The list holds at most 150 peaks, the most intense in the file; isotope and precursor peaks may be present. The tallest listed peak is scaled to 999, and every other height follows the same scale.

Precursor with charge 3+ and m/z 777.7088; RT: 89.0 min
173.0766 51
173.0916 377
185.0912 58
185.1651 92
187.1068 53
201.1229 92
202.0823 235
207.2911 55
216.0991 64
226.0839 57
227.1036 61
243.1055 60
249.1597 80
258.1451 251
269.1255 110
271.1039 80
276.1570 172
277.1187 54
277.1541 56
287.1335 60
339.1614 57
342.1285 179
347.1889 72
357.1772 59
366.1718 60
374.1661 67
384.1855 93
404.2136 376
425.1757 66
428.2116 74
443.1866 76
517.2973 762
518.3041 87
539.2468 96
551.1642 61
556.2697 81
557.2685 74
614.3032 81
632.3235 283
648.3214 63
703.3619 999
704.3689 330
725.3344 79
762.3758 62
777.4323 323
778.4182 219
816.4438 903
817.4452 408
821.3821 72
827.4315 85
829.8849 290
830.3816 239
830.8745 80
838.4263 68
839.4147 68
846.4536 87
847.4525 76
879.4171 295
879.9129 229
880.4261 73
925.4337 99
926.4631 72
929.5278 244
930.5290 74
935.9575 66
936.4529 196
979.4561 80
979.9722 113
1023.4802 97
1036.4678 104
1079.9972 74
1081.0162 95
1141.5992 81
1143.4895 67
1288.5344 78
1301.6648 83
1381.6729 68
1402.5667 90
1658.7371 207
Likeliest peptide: ATNSSLVYDSNNNLIADLGAEK with a sodium ion in place of a proton (+21.982 Da) (unlocalised)
Assignment confidence: 90%
Neutral mass: 2330.105 Da
Peak identities: 276.1570 [y(2) +EK]; 347.1889 [y(3) +A]; 404.2136 [y(4) +G]; 517.2973 [y(5) +L]; 632.3235 [y(6) +D]; 703.3619 [y(7) +A]; 816.4438 [y(8) +I]; 929.5278 [y(9) +L]; 1658.7371 [y(15)]; 829.8849 [y(15)^2+]; 879.4171 [y(16)^2+ +V]; 935.9575 [y(17)^2+ +L]; 1079.9972 [y(20)^2+ +NSS]; 173.0916 [b(2) +AT]; 287.1335 [b(3) +N]; 374.1661 [b(4) +S]; 1288.5344 [b(12)]; 1402.5667 [b(13) +N]; 258.1451 [y(2)-H2O]; 269.1255 [b(3)-H2O]; 443.1866 [b(5)-H2O]; 556.2697 [b(6)-H2O]; 201.1229 [int(SL)]; 202.0823 [int(NS)]; 216.0991 [int(TN)]; 357.1772 [int(ADLG)]; 518.3041 [y(5) isotope]; 704.3689 [y(7) isotope]; 817.4452 [y(8) isotope]; 830.3816 [y(15)^2+ isotope]; 879.9129 [y(16)^2+ isotope]; 930.5290 [y(9) isotope]

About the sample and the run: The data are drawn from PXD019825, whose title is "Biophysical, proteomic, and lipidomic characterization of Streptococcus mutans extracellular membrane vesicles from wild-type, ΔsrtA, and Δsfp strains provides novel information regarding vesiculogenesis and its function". Taxon: Streptococcus mutans serotype C. The sample: material: cytoplasmic membrane; medium: Terleckyj defined medium; genotype: srtA deletion. The sample was digested using trypsin. Acquired on Q Exactive HF.